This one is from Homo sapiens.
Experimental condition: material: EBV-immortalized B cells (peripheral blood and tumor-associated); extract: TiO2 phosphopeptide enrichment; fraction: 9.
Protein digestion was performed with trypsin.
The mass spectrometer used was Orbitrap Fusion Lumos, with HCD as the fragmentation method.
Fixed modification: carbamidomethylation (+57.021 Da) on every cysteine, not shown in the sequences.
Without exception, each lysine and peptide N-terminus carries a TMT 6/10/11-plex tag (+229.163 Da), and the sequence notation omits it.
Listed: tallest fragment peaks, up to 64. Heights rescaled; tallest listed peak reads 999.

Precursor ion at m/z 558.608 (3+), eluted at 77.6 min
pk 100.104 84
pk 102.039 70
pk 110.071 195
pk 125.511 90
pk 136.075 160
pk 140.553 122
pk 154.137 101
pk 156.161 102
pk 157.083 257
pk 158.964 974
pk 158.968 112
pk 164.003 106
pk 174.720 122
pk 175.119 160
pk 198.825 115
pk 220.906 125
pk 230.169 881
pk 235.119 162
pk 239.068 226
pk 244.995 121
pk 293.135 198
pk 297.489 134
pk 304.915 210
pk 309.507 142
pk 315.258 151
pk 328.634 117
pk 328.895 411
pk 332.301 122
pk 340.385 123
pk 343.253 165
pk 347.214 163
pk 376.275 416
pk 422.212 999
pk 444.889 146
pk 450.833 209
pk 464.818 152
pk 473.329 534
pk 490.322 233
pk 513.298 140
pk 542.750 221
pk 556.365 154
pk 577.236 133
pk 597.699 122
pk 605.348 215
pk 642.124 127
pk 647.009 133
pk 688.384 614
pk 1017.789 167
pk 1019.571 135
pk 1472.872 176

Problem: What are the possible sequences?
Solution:
* LFDT(ph)PHT(ph)PK [99%]

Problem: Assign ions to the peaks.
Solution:
- imm. H, 110.071
- whole tag, 230.169
- a1, 315.258
- b1, 343.253
- y4-H3PO4++, 347.214
- y1, 376.275
- y2, 473.329
- b2, 490.322
- y3-H3PO4, 556.365
- b3, 605.348
- b4-H3PO4, 688.384

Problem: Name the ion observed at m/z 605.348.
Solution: m/z 605.348 = b3; the first 3 residues (LFD), charge 1+.

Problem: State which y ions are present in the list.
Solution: y1 and y2.

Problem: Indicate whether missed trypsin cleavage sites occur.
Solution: Count: 0.